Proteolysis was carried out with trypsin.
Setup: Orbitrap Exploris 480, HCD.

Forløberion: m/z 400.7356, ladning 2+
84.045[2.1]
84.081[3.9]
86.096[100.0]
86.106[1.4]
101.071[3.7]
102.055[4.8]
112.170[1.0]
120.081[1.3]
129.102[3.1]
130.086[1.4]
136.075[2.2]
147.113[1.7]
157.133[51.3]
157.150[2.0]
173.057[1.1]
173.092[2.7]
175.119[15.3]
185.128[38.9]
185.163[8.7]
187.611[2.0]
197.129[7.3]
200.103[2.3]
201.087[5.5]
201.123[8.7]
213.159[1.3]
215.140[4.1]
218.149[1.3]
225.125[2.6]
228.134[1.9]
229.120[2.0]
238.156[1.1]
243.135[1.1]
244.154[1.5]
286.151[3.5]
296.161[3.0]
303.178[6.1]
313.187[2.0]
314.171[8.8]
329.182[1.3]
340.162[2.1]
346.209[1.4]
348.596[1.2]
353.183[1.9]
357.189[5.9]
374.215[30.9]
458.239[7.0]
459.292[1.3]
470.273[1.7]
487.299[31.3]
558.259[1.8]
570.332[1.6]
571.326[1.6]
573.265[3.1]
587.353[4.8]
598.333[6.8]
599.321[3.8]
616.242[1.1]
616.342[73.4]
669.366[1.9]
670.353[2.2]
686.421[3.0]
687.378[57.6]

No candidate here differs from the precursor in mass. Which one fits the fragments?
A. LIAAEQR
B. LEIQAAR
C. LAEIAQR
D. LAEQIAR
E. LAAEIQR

Result: C, LAEIAQR. Number of matched b and y ions: 3 for A, 3 for B, 9 for C, 7 for D and 5 for E.

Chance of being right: 0.98
Fragment annotation: 84.045 is imm(E-H2O), 86.096 is imm(L/I), 101.071 is imm(Q), 102.055 is imm(E), 157.133 is a2, 173.092 is int(AE-CO), 175.119 is y1, 185.128 is b2, 200.103 is int(AQ), 201.087 is int(AE), 215.140 is int(EI-CO), 225.125 is int(EI-H2O), 243.135 is int(EI), 244.154 is y4++, 286.151 is y2-NH3, 296.161 is b3-H2O, 303.178 is y2, 313.187 is int(IAQ), 314.171 is b3, 357.189 is y3-NH3, 374.215 is y3, 470.273 is y4-NH3, 487.299 is y4, 598.333 is y5-H2O, 599.321 is y5-NH3, 616.342 is y5, 669.366 is y6-H2O, 670.353 is y6-NH3, 687.378 is y6